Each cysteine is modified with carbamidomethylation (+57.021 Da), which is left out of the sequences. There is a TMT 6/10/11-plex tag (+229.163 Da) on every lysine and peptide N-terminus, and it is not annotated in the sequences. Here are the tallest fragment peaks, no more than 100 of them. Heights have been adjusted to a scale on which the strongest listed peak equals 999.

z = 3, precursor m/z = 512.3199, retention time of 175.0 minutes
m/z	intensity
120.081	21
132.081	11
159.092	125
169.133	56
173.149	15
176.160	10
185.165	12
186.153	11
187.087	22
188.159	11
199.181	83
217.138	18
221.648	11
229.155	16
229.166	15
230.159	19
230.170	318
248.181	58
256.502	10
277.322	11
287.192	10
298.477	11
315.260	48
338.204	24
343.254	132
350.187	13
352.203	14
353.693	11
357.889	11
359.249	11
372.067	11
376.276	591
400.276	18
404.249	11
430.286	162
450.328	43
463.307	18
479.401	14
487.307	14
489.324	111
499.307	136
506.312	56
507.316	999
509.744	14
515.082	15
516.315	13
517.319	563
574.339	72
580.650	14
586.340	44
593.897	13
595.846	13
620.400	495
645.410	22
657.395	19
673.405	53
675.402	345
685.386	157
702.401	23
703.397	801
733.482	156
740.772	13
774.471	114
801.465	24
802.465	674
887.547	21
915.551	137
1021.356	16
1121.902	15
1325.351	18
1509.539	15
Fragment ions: 376.28 = y1 +K, 507.32 = y2 +M, 620.40 = y3 +L, 733.48 = y4 +L, 343.25 = b1 +L, 430.29 = b2 +S, 517.32 = b3 +S, 703.40 = b4 +W, 802.47 = b5 +V, 915.55 = b6 +L, 359.25 = y1-NH3, 499.31 = b3-H2O, 685.39 = b4-H2O, 315.26 = a1, 489.32 = a3, 675.40 = a4, 774.47 = a5, 506.31 = p-H2O(3+), 159.09 = Imm-W, 230.17 = tag ion
Rank 1: LSSWVLLMK - high, 99%
Chemical formula: C67[13C]8H125N13[15N]2O16S
Calculated mass: 1533.9359 Da
Mass error: +1.3 ppm
Explained intensity: 85%
Backbone bonds with an ion: 8 of 8
Observed mass: 1533.938 Da
Residues the ladder does not order: none

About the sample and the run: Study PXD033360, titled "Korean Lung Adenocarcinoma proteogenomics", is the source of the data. Sample species: Homo sapiens. Protein digestion was performed with trypsin. Note that the data were acquired on Q Exactive with HCD fragmentation.